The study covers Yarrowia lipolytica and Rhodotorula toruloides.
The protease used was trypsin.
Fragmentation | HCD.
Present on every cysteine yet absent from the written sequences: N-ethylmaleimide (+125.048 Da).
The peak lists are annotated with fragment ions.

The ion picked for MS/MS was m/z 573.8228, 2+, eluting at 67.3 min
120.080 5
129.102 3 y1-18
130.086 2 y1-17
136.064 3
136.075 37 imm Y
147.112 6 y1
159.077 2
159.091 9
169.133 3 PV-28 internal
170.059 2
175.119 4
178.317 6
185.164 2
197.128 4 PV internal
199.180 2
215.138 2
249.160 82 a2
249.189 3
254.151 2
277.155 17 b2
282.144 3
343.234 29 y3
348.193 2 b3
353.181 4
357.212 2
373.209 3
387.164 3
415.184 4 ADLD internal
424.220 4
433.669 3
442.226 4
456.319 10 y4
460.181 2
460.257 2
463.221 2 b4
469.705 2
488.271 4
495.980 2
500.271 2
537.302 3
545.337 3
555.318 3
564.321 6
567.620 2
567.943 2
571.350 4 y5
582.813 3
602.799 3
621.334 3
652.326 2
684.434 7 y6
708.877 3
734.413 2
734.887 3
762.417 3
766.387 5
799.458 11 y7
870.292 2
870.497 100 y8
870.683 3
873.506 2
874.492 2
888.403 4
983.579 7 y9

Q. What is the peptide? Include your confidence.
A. YIADLDIPVK (0.99)

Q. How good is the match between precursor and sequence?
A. m/z calculated: 573.8239. Resulting error: -1.9 ppm.

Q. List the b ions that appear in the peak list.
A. b2, b3 and b4.

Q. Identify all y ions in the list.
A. y1, y3, y4, y5, y6, y7, y8 and y9.

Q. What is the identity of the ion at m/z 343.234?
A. mz=343.234; ion=y3; description=the last 3 residues (PVK), charge 1+